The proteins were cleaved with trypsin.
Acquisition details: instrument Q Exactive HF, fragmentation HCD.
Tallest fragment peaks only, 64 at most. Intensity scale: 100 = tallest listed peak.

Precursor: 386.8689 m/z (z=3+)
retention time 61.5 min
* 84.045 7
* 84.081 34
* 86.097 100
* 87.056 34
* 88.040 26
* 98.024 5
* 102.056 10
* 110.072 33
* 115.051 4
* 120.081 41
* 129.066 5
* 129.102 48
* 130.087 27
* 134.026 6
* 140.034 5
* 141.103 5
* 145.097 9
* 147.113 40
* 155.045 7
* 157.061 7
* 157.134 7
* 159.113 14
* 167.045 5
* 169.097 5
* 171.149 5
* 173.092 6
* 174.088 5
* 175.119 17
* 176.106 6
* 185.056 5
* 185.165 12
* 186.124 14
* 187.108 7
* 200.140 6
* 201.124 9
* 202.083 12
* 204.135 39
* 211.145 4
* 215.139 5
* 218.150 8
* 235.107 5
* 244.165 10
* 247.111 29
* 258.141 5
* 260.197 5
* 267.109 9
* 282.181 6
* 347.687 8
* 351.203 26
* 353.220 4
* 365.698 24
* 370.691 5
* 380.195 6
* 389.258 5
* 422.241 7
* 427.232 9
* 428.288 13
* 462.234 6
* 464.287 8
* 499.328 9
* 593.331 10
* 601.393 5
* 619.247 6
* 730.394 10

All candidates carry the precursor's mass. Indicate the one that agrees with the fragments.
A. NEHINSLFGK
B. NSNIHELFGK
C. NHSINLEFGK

(B)
Match counts for b and y ions: 5 for A, 10 for B and 5 for C.

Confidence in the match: very strong
Explained peaks:
  84.045 E-H2O immonium
  84.081 K-NH3 immonium
  86.097 L/I immonium
  87.056 a1
  102.056 E immonium
  110.072 H immonium
  120.081 F immonium
  129.102 y1-H2O
  130.087 y1-NH3
  147.113 y1
  174.088 a2
  176.106 y3 2+
  185.056 b2-NH3
  186.124 y2-H2O
  187.108 y2-NH3
  202.083 b2
  204.135 y2
  267.109 internal-HE
  351.203 y3
  365.698 y6 2+
  380.195 internal-IHE
  422.241 y7 2+
  464.287 y4
  593.331 y5
  730.394 y6